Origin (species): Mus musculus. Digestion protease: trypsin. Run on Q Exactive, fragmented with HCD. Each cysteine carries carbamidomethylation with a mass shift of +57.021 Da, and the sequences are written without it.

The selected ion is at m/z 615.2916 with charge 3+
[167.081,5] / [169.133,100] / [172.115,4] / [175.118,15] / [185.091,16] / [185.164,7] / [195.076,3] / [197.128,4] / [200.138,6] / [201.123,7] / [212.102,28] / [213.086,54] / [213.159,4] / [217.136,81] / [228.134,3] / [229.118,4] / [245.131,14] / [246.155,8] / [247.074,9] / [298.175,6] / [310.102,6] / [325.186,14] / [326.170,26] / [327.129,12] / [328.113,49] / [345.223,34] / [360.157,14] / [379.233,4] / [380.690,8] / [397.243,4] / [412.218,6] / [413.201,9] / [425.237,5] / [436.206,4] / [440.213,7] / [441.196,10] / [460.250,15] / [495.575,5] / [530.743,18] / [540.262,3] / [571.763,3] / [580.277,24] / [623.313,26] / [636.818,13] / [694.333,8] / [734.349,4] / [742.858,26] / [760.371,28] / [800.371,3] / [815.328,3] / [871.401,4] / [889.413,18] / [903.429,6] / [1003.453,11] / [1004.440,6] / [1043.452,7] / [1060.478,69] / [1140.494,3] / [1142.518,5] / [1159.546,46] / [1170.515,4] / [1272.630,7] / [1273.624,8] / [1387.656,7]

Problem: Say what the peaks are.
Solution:
| m/z | ion |
|---|---|
| 175.12 | y1 +R |
| 246.16 | y2 +A |
| 345.22 | y3 +V |
| 460.25 | y4 +D |
| 623.31 | y5 +Y |
| 760.37 | y6 +H |
| 380.69 | y6++ |
| 889.41 | y7 +E |
| 1003.45 | y8 +N |
| 1060.48 | y9 +G |
| 530.74 | y9++ |
| 1159.55 | y10 +V |
| 580.28 | y10++ |
| 1272.63 | y11 +I |
| 636.82 | y11++ |
| 1387.66 | y12 +N(+0.98) |
| 694.33 | y12++ |
| 742.86 | y13++ +P |
| 495.58 | y13+++ |
| 800.37 | y14++ +D |
| 245.13 | b2 +IM |
| 360.16 | b3 +D |
| 871.40 | y7-H2O |
| 436.21 | y7-H2O++ |
| 1043.45 | y9-NH3 |
| 1142.52 | y10-NH3 |
| 571.76 | y10-NH3++ |
| 734.35 | y13-NH3++ |
| 217.14 | a2 |
| 185.09 | internal DP-CO |
| 185.16 | internal IV-CO |
| 201.12 | internal N(+0.98)I-CO |
| 213.09 | internal DP |
| 213.16 | internal IV |
| 229.12 | internal N(+0.98)I |
| 247.07 | internal MD |
| 326.17 | internal PN(+0.98)I |
| 328.11 | internal DPN(+0.98) |
| 425.24 | internal PN(+0.98)IV |
| 441.20 | internal DPN(+0.98)I |
| 1273.62 | y11 isotope |

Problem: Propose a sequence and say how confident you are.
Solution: IMDPN(+0.98)IVGNEHYDVAR (99%)